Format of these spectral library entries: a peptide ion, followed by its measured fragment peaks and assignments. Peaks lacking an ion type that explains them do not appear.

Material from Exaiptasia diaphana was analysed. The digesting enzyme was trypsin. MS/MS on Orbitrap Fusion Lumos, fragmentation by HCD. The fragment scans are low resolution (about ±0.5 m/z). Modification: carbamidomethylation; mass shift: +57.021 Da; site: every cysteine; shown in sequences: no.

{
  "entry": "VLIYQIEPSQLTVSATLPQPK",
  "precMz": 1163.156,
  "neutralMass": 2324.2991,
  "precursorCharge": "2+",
  "Mz": [130.16, 136.07, 185.21, 213.17, 226.18, 244.17, 326.29, 469.30, 470.28, 489.30, 582.35, 600.35, 617.42, 618.40, 683.39, 730.46, 754.59, 841.51, 940.58, 1041.60, 1042.64, 1154.71, 1155.67, 1466.89, 1467.89, 1595.88, 1596.92],
  "int": [218, 213, 230, 722, 205, 456, 587, 743, 244, 155, 225, 134, 315, 131, 153, 151, 159, 452, 171, 298, 172, 244, 116, 999, 667, 222, 133],
  "ann": ["y1-NH3", "Y immonium", "a2", "b2", "y2-H2O", "y2", "b3", "y4", "y4 isotope", "b4", "y5", "b5-NH3", "b5", "b5 isotope", "y6", "b6", "y7", "y8", "y9", "y10", "y10 isotope", "y11", "y11 isotope", "y14", "y14 isotope", "y15", "y15 isotope"]
}
Reliability: 99%

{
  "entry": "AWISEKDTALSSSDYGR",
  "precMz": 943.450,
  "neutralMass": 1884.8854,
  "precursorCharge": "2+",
  "Mz": [136.10, 159.11, 175.14, 230.17, 232.13, 240.11, 258.14, 371.22, 395.25, 440.26, 458.29, 510.25, 569.28, 597.29, 650.51, 684.41, 758.57, 771.37, 772.34, 812.46, 814.80, 830.55, 884.48, 885.45, 908.04, 934.71, 955.50, 956.49, 1056.57, 1057.63, 1171.58, 1172.61, 1299.69, 1300.72, 1428.74, 1429.71, 1515.77, 1516.84],
  "int": [84, 66, 162, 225, 54, 80, 999, 113, 350, 64, 91, 58, 82, 75, 102, 126, 189, 371, 103, 52, 102, 109, 274, 172, 93, 130, 248, 119, 456, 182, 698, 257, 291, 184, 86, 57, 178, 80],
  "ann": ["Y immonium", "W immonium", "y1", "a2", "y2", "b2-H2O", "b2", "b3", "y3", "b4-H2O", "b4", "y4", "b5-H2O", "y5", "y12^2", "y6", "y14^2", "y7", "y7 isotope", "b7-H2O", "y15^2", "b7", "y8", "y8 isotope", "y16^2", "precursor-H2O^2", "y9", "y9 isotope", "y10", "y10 isotope", "y11", "y11 isotope", "y12", "y12 isotope", "y13", "y13 isotope", "y14", "y14 isotope"]
}
Reliability: 99%

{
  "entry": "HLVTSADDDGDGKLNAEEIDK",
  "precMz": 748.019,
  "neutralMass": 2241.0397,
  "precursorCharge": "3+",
  "Mz": [175.88, 545.59, 558.81, 616.66, 633.53, 645.26, 702.56, 704.59, 818.51, 819.51, 896.72, 931.58, 932.57, 946.90, 996.54, 1059.63, 1116.68, 1117.66],
  "int": [390, 270, 204, 334, 215, 286, 227, 388, 538, 255, 339, 516, 329, 339, 330, 233, 999, 704],
  "ann": ["b3^2", "y15^3", "y10^2", "y11^2", "y5", "y12^2", "y13^2 or y20^3", "y6 or b14-NH3^2", "y7", "y7 isotope", "y17^2", "y8", "y8 isotope", "y18^2", "y19^2", "y9", "y10", "y10 isotope"]
}
Reliability: 99%